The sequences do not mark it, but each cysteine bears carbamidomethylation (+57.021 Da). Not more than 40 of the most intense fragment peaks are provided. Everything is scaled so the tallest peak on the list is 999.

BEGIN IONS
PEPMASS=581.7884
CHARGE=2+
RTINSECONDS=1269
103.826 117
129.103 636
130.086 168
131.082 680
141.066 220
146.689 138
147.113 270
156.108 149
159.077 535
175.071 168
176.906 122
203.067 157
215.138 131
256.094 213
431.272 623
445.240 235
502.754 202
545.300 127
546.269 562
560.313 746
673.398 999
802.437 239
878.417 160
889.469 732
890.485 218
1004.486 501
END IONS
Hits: {"ASDSELERQK": "99%"}
Elemental formula: C46H79N15O20
Matched intensity: 82%
Bond coverage: 8 of 9
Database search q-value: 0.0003
Neutral mass: 1161.562 Da
Residues the ladder does not order: R8-Q9
Matched peaks: y5 673.398 | y4 560.313 | y7 889.469 | a2 131.082 | y1-H2O 129.103 | y3 431.272 | y9^2 546.269 | b2 159.077 | y1 147.113 | y6 802.437 | y7^2 445.240 | b2-H2O 141.066 | b3-H2O 256.094 | y8^2 502.754 | y1-NH3 130.086 | internal-SD-CO 175.071 | internal-SD 203.067

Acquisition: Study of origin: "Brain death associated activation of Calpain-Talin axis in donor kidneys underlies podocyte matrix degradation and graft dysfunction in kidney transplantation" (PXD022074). Material from Homo sapiens was analysed. Proteins were digested with trypsin. These spectra were measured on Q Exactive HF.